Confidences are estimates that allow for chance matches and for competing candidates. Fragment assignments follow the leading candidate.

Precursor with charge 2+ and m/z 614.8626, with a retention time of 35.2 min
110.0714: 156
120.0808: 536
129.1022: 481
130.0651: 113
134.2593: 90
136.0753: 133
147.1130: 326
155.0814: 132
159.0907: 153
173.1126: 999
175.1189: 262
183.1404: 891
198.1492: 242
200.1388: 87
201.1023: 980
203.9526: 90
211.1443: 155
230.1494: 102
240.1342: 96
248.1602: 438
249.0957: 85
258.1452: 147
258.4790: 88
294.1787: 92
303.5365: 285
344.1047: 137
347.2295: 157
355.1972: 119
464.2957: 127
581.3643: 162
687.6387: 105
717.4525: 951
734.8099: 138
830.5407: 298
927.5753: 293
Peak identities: 147.1130 [y1], 248.1602 [y2], 347.2295 [y3], 717.4525 [y7], 830.5407 [y8], 927.5753 [y9], 464.2957 [y9++], 129.1022 [y1-H2O], 230.1494 [y2-H2O], 240.1342 [int. IGS-H2O], 258.1452 [int. IGS], 355.1972 [int. PIGS], 581.3643 [int. PIGSII]
Interpretation: EATPIGSIIVTK, confident, 99%
Chemical formula: C55H97N13O18
Intensity explained: 38%
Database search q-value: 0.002
Organism: Pyrococcus furiosus
Measured neutral mass: 1227.711 Da

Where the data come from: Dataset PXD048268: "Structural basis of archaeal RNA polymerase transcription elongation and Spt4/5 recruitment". Sample from Pyrococcus furiosus. Structure-function study of archaeal RNA polymerase and Spt4/5 in Pyrococcus furiosus. Affinity purification-mass spectrometry compared His-tagged RNA polymerase (rpoD-tagged strain) pulldowns with a His-tag-only control strain to identify interacting proteins, four replicates each. His-tag pulldown on MagneHis beads from lysed cells, acetone precipitation, SDS-PAGE with 23 gel slices, in-gel trypsin digestion, C18 nanoLC, Q Exactive HF DDA Top30; Mascot-merged results per lane. The peptides come from proteins digested with trypsin. Instrument | Q Exactive HF.